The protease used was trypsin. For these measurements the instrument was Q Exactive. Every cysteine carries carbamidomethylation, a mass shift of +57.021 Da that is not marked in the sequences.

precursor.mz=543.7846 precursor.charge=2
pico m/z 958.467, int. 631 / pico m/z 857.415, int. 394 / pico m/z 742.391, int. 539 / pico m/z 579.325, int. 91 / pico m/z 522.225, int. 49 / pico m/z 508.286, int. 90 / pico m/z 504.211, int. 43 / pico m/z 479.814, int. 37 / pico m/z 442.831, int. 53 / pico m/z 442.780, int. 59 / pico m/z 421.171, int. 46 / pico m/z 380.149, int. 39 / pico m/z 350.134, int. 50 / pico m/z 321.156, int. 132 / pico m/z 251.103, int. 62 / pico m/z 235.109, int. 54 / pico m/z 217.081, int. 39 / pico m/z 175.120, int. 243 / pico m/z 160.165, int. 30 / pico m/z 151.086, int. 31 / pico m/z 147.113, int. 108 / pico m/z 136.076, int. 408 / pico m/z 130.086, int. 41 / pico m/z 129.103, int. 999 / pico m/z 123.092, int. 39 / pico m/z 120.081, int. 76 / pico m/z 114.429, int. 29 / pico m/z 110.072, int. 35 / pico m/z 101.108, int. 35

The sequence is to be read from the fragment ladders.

Neutral precursor mass: 1085.555 Da, from m/z 543.7846 at charge 2+.

y ions, from the C-terminus, starting at water plus a proton (19.018):
y1 175.120: +156.102 = R
y ion 508.286: +333.166 = possibly F + W (order not shown)
y ion 579.325: +71.039 = A
y ion 742.391: +163.066 = Y
y ion 857.415: +115.024 = D
y ion 958.467: +101.052 = T
Subtracting the last y ion from MH+: 128.09 = K

Combined: KTDYA<gap 333.166>R. These steps give only the mass of each gap.

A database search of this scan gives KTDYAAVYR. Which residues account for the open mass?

AVY accounts for the 333.166 gap (calc. 333.169).
Total: 1085.551 Da calculated, 1085.555 Da from the precursor.

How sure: secure
Fragment ions: {"175.120": "y1+", "508.286": "y4+", "579.325": "y5+", "742.391": "y6+", "857.415": "y7+", "958.467": "y8+", "321.156": "y2-NH3+", "101.108": "a1+", "217.081": "TD internal", "235.109": "YA internal", "350.134": "DYA internal", "421.171": "DYAA internal", "136.076": "imm(Y)"}